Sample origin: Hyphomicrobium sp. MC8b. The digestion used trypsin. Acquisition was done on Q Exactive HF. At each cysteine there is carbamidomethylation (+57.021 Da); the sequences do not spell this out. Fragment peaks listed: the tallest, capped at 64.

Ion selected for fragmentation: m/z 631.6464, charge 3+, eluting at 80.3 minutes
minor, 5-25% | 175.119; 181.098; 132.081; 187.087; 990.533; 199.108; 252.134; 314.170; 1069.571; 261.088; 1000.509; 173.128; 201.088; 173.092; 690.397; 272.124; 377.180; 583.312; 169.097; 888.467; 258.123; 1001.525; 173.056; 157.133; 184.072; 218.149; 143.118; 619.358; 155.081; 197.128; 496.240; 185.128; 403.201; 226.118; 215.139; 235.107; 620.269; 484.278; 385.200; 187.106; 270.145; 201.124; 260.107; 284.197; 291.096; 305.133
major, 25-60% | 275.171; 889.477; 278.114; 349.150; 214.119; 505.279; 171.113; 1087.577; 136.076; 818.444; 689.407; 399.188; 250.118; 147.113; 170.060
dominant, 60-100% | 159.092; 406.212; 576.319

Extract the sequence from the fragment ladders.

With a charge of 3+, the precursor at m/z 631.6464 amounts to 1891.917 Da as a neutral molecule.

y series, read from the C-terminus, starting from water plus a proton (19.018):
y1 147.113: +128.095 = K
y2 218.149: +71.036 = A
y3 275.171: +57.022 = G
y4 406.212: +131.041 = M
y5 505.279: +99.067 = V
y6 576.319: +71.040 = A
y7 689.407: +113.088 = L/I
y8 818.444: +129.037 = E
y9 889.477: +71.033 = A
y10 990.533: +101.056 = T
y11 1087.577: +97.044 = P
Gap between the last y ion and the whole peptide (MH+): 805.35 = an unassigned stretch

b ladder from the N-terminus, baseline proton = 1.007:
b2 173.056: +172.049 = possibly D + G (order not shown)
b3 272.124: +99.068 = V
b? 620.269: +348.145 = an unassigned stretch

Across the two ladders, b 620.269 to the complement of y 1087.577: 186.09 = W

So far the sequence reads (172.049 Da)V(348.145 Da)WPTAELAVMGAK, with masses in place of the unread parts. Leu and Ile weigh the same, so both are written L.

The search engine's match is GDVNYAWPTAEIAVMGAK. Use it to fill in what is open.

GD accounts for the 172.049 gap (calc. 172.048).
NYA accounts for the 348.145 gap (calc. 348.143).
Its calculated mass is 1891.914 Da, and the precursor gives 1891.917.

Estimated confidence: 99%
Peak assignments: 147.11 (y1) | 218.15 (y2) | 275.17 (y3) | 406.21 (y4) | 505.28 (y5) | 576.32 (y6) | 689.41 (y7) | 818.44 (y8) | 889.48 (y9) | 990.53 (y10) | 1087.58 (y11) | 173.06 (b2) | 272.12 (b3) | 620.27 (b6) | 201.12 (y2-NH3) | 1069.57 (y11-H2O) | 143.12 (internal AV-CO) | 155.08 (internal TA-H2O) | 157.13 (internal IA-CO) | 171.11 (internal AV) | 173.09 (internal TA) | 181.10 (internal PT-H2O) | 185.13 (internal IA) | 199.11 (internal PT) | 201.09 (internal AE) | 214.12 (internal VN) | 235.11 (internal YA) | 250.12 (internal NY-CO) | 252.13 (internal PTA-H2O) | 258.12 (internal AW) | 260.11 (internal MGA) | 270.15 (internal PTA) | 278.11 (internal NY) | 284.20 (internal IAV) | 314.17 (internal AEI) | 349.15 (internal NYA) | 377.18 (internal VNY) | 399.19 (internal PTAE) | 583.31 (internal PTAEIA) | 136.08 (immonium Y) | 159.09 (immonium W)